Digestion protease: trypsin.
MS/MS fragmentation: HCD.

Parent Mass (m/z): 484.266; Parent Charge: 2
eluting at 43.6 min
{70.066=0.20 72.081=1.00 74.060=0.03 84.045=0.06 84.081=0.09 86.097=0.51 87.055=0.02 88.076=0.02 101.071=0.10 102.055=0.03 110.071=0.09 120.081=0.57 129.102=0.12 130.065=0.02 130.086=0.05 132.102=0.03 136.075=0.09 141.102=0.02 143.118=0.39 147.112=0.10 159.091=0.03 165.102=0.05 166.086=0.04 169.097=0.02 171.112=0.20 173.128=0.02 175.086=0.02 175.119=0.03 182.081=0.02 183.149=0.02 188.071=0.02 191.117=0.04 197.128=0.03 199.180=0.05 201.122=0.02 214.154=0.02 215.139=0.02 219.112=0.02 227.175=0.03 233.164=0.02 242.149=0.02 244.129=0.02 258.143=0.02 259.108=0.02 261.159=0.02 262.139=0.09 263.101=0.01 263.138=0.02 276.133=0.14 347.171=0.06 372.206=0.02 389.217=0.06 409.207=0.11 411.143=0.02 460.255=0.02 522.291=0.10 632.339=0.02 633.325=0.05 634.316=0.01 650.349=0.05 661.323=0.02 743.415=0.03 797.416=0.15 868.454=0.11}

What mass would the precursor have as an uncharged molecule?
The neutral mass is 966.517 Da, from (m/z − 1.00728) × 2.

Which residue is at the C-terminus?
K, lysine.

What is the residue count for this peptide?
Peptide length = 8 residues.

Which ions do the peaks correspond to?
147.11 y1 | 262.14 y2 | 409.21 y3 | 522.29 y4 | 650.35 y5 | 797.42 y6 | 868.45 y7 | 171.11 b2 | 129.10 y1-H2O | 130.09 y1-NH3 | 244.13 y2-H2O | 632.34 y5-H2O | 633.33 y5-NH3 | 143.12 a2 | 191.12 internal AF-CO | 214.15 internal QL-CO | 219.11 internal AF | 233.16 internal LF-CO | 242.15 internal QL | 261.16 internal LF | 263.10 internal FD | 276.13 internal FQ | 347.17 internal AFQ | 389.22 internal FQL | 460.26 internal AFQL | 72.08 imm. V | 84.05 imm. Q-NH3 | 84.08 imm. K-NH3 | 86.10 imm. L/I | 101.07 imm. Q | 120.08 imm. F

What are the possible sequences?
1) VAFQLFDK, probability 0.99